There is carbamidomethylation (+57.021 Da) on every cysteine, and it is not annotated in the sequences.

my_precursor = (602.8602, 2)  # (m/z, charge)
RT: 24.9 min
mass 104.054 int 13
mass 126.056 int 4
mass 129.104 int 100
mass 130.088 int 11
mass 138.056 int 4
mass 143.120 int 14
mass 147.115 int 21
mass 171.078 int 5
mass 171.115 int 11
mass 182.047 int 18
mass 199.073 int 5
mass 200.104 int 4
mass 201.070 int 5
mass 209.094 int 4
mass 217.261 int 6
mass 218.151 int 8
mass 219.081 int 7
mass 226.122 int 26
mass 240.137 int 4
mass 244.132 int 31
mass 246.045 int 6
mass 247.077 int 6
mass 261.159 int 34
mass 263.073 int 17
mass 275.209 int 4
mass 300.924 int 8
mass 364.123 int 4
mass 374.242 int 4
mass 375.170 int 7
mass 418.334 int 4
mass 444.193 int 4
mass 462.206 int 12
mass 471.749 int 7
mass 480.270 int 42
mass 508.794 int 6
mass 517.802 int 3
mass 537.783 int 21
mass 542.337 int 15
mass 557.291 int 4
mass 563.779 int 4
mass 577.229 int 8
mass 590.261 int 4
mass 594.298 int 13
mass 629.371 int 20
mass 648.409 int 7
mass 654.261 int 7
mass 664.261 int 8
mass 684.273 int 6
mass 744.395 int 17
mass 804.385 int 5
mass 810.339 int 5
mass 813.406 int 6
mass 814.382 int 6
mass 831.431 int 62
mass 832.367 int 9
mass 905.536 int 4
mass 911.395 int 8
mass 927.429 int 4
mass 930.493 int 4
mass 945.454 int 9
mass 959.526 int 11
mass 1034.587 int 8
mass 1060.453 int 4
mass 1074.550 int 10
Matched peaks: 130.088 -> y1-NH3+, 143.120 -> a2+, 147.115 -> y1+, 171.115 -> b2+, 275.209 -> y2+, 508.794 -> y8-H2O++, 517.802 -> y8++, 557.291 -> b5+, 648.409 -> y5+, 905.536 -> y7+, 930.493 -> b8+, 1034.587 -> y8+
Leading candidate: AVEKEPYLKK, strong, 90%
Modifications: none; Intensity explained: 13%; Cleavages seen: 5 of 9; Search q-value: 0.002; Protein match: Alpha-glycerophosphate oxidase (RAK27_15370, A0AAW9JXK7); Position in protein: 146-155; Species: Carnobacterium maltaromaticum; Measured neutral mass: 1203.706 Da
Further peaks fit a co-eluting peptide: MDKSDSPALNK (2+), giving 247.077 -> b2+, 374.242 -> y3+, 375.170 -> b3+, 462.206 -> b4+, 577.229 -> b5+, 664.261 -> b6+, 1074.550 -> y10+

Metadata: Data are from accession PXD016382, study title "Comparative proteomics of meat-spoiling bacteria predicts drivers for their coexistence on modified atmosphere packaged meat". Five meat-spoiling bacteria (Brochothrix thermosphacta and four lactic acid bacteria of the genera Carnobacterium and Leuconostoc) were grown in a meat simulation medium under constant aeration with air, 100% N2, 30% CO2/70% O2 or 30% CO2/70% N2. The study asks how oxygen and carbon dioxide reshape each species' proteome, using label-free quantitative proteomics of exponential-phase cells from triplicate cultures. Sample details: material: bacterial cells; medium: meat simulation medium; time: exponential growth phase. The proteins were cleaved with trypsin. The mass spectrometer used was Q Exactive HF-X, with HCD as the fragmentation method.